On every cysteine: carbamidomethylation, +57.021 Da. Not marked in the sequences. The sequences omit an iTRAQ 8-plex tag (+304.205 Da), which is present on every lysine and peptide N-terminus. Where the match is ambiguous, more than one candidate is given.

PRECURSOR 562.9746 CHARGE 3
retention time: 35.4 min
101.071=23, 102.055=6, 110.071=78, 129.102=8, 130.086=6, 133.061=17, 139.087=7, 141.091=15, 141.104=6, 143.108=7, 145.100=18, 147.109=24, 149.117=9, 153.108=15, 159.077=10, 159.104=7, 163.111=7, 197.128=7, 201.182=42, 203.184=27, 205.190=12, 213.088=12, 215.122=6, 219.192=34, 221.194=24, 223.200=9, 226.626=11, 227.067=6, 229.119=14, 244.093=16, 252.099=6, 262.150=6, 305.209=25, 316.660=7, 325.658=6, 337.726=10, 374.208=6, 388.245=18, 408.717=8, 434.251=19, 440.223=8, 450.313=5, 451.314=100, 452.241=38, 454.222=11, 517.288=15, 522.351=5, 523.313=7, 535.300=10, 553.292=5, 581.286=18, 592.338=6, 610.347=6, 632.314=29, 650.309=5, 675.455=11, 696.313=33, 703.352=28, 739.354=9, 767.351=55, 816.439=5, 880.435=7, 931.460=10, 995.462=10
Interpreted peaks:
| m/z | ion |
|---|---|
| 451.314 | y1 |
| 452.241 | b1 |
| 696.313 | b3 |
| 101.071 | Imm-Q |
| 581.286 | b2 |
| 102.055 | Imm-E |
| 553.292 | a2 |
Top candidate: M[Oxidation]EDEIQGLK
Conf.: 45%
Lower-ranked matches: something else - 55%
Precursor neutral mass: 1685.902 Da

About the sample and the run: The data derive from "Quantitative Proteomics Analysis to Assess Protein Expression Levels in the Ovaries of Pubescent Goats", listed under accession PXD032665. The sample originates from Capra hircus. Conditions of this sample: strain: Anhui white goat; material: ovary; itraq mix: prepubertal and pubertal ovaries. The peptides come from proteins digested with trypsin. The instrument was Q Exactive HF.